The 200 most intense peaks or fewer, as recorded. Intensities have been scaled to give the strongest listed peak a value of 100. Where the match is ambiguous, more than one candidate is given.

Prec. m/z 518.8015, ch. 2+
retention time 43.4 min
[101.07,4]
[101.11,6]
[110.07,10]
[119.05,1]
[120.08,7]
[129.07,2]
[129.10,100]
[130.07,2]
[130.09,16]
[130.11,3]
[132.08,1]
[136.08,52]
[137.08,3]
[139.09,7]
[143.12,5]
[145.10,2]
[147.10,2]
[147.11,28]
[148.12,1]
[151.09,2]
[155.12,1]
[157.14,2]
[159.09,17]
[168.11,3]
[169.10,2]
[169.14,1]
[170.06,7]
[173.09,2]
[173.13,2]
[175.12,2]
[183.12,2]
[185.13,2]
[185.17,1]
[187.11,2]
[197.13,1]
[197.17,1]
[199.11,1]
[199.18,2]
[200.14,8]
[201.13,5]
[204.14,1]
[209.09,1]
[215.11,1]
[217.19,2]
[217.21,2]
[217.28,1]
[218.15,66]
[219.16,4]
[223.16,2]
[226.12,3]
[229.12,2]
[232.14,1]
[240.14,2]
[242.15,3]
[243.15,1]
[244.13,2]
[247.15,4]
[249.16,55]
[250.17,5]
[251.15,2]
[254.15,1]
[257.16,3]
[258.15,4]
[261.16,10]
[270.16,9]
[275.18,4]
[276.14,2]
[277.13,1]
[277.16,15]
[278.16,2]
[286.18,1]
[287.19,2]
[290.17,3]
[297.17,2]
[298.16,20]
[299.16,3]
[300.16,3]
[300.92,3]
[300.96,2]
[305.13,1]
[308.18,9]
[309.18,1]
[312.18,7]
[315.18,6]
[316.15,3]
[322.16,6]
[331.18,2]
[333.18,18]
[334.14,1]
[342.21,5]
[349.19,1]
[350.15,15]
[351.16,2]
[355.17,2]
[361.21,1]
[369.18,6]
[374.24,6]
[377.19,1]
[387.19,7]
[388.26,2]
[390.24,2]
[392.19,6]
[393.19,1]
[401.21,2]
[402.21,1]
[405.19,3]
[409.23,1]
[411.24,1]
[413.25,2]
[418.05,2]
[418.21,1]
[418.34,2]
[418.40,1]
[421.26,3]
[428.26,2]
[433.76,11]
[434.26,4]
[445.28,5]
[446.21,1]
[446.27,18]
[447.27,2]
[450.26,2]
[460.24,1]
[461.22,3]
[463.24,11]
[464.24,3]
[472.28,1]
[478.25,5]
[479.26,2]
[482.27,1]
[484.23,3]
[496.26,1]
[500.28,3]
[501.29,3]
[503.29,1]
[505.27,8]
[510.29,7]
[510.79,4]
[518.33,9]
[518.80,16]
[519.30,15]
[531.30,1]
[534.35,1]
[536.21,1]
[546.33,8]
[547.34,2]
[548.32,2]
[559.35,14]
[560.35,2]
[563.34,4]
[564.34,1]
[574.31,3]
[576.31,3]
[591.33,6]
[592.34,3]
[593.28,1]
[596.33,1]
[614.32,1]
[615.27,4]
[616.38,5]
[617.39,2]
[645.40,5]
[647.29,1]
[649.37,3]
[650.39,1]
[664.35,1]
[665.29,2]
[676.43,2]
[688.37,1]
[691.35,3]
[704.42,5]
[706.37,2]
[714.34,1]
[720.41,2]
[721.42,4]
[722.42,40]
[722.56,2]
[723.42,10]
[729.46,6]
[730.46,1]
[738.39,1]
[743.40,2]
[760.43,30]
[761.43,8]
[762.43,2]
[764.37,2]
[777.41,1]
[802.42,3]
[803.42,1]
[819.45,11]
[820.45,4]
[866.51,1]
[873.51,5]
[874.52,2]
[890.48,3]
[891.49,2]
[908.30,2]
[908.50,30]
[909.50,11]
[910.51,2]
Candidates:
  KWYIIDAK - 0.99
Modifications: none | Molecular formula: C51H77N11O12 | Calculated mass: 1035.5753 Da | Precursor mass error: +12.7 ppm | Share of listed intensity explained: 58% | Cleavages seen: 7 of 7 | Neutral mass: 1035.588 Da
Labelled peaks:
a1 101.11
y1-H2O 129.10
y1-NH3 130.09
y1-H2O+i 130.11
imm(Y) 136.08
imm(Y)+i 137.08
y1 147.11
y1+i 148.12
imm(W) 159.09
y2-H2O 200.14
y2-NH3 201.13
y2 218.15
y2+i 219.16
internal ID 229.12
a2 287.19
b2-H2O 297.17
b2-NH3 298.16
b2-NH3+i 299.16
internal IDA 300.16
b2 315.18
y3-NH3 316.15
internal WY-CO 322.16
y3 333.18
internal IID 342.21
internal WY 350.15
internal WY+i 351.16
internal YII 390.24
y4-H2O 428.26
y4 446.27
y4+i 447.27
a3 450.26
b3-H2O 460.24
b3-NH3 461.22
internal WYI 463.24
internal WYI+i 464.24
b3 478.25
internal YIID 505.27
precursor-NH3^2 510.29
precursor-NH3^2+i 510.79
precursor^2 518.80
precursor^2+i 519.30
y5 559.35
y5+i 560.35
a4 563.34
b4-NH3 574.31
b4 591.33
b4+i 592.34
a5 676.43
b5 704.42
y6 722.42
y6+i 723.42
b6-NH3 802.42
b6 819.45
b6+i 820.45
b7 890.48
b7+i 891.49
y7 908.50
y7+i 909.50
y7+2i 910.51
Probable co-eluting peptide: YIDVTALNK (2+), giving y2 261.16, b2 277.16, y3 374.24, b3 392.19, y4 445.28, y5 546.33, y6 645.40, y7 760.43

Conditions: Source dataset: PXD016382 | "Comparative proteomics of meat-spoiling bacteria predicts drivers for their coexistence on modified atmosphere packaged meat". Sample conditions: material: bacterial cells; medium: meat simulation medium; time: exponential growth phase. Protein cleavage by trypsin. Acquired on Q Exactive HF-X with HCD.